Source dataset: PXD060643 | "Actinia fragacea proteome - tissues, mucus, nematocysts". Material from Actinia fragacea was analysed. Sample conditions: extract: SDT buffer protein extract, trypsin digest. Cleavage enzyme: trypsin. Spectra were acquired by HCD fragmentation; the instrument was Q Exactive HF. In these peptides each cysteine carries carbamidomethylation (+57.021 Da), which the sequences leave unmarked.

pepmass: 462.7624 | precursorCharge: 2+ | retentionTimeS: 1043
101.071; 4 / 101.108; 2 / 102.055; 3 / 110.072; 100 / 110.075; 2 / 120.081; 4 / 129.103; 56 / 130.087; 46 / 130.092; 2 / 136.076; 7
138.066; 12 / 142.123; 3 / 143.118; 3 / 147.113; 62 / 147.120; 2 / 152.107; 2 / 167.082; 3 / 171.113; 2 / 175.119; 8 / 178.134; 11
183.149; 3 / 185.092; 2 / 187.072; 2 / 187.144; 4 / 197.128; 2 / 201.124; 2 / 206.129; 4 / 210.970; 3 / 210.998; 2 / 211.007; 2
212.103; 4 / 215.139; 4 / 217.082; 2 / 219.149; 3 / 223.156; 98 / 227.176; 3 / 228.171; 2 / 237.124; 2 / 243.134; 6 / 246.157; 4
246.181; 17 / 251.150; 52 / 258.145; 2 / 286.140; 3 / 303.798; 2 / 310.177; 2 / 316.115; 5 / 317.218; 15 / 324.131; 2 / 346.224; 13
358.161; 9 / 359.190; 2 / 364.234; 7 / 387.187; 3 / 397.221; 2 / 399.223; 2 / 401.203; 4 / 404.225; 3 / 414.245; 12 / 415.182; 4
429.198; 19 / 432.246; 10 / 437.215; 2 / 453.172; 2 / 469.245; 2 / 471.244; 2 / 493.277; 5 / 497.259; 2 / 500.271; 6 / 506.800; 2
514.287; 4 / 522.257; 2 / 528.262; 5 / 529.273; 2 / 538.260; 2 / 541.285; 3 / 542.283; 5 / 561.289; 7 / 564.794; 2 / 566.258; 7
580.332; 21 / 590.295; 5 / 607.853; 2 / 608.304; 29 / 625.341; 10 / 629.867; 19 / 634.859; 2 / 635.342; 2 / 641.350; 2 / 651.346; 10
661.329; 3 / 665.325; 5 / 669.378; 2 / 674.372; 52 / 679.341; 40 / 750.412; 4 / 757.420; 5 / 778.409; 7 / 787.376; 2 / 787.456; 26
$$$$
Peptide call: HILEDAVK
Probability correct: 99%
Competing matches: none
Modified residues: none | Chemical formula: C41H69N11O13 | Theoretical neutral mass: 923.5076 Da | Precursor mass error: +2.8 ppm | Matched intensity: 75% | Backbone bonds with an ion: 7 of 7 | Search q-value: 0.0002 | Source protein: Transaldolase (LOC116300238, A0A6P8IA19) | Measured neutral mass: 923.510 Da | Order taken from the database: none
Labelled peaks:
m/z 101.11: Imm-K
m/z 102.06: Imm-E
m/z 110.07: Imm-H
m/z 129.10: y1-H2O
m/z 130.09: y1-NH3
m/z 143.12: internal AV-CO
m/z 147.11: y1
m/z 171.11: internal AV
m/z 187.07: internal DA
m/z 215.14: internal LE-CO
m/z 223.16: a2
m/z 227.18: internal IL
m/z 228.17: y2-H2O
m/z 243.13: internal LE
m/z 246.18: y2
m/z 251.15: b2
m/z 286.14: internal DAV
m/z 316.12: internal EDA
m/z 317.22: y3
m/z 346.22: b3-H2O
m/z 358.16: internal LED
m/z 364.23: b3
m/z 415.18: internal EDAV
m/z 429.20: internal LEDA
m/z 432.25: y4
m/z 471.24: internal ILED
m/z 493.28: b4
m/z 561.29: y5
m/z 590.30: b5-H2O
m/z 608.30: b5
m/z 651.35: a6
m/z 661.33: b6-H2O
m/z 674.37: y6
m/z 679.34: b6
m/z 750.41: a7
m/z 778.41: b7
m/z 787.46: y7